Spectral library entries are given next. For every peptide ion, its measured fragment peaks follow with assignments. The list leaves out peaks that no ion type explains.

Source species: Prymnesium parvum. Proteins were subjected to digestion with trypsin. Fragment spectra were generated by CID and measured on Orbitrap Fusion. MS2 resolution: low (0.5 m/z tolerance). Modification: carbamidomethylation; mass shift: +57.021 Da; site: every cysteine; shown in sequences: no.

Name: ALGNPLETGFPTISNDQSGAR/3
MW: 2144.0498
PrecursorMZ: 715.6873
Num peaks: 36
303.24 12 y3
356.18 27 b4
390.23 20 y4
417.76 10 y8 2+
474.38 5 y9 2+
501.22 10 y5-NH3 or b10 2+
518.26 15 y5
566.45 11 b6
573.33 67 y11 2+
599.81 16 b12 2+
633.36 55 y6
634.49 8 y6 isotope
646.92 19 y12 2+
678.36 11 b7-NH3
691.00 9 b14-H2O 2+
695.37 36 b7
699.86 24 b14 2+
730.38 7 y7-NH3
747.35 44 y7
781.40 7 y15-H2O 2+
796.36 9 b8
817.36 18 y8-NH3
834.41 100 y8
835.33 23 y8 isotope
853.52 10 b9
895.39 7 y17 2+
921.94 8 b18 2+
947.49 12 y9
982.49 16 b10-H2O
983.45 9 b10-H2O isotope
1000.56 70 b10
1001.50 22 b10 isotope
1198.64 15 b12
1199.61 10 b12 isotope
1311.81 16 b13
1312.73 6 b13 isotope
Confidence: 0.99

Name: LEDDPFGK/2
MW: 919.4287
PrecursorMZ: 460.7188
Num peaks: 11
204.09 7 y2
215.18 82 a2
243.10 100 b2
358.20 20 b3
448.26 37 y4
455.24 6 b4-H2O
473.17 28 b4
563.31 5 y5
660.33 6 y6-H2O
678.32 64 y6
807.28 4 y7
Confidence: 0.99

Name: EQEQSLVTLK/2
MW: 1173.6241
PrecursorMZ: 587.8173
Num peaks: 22
240.13 14 b2-H2O
258.12 10 b2
260.21 12 y2
343.21 16 y3-H2O
361.24 100 y3
369.16 15 b3-H2O
387.08 4 b3
460.34 36 y4
497.18 15 b4-H2O
515.22 2 b4
573.46 15 y5
660.51 21 y6
697.22 9 b6-H2O
698.26 14 b6-NH3
699.31 4 b6-NH3 isotope
715.27 3 b6
796.35 28 b7-H2O
797.43 59 b7-NH3
798.39 17 b7-NH3 isotope
814.37 5 b7
898.44 9 b8-NH3
1011.54 3 b9-NH3
Confidence: 0.99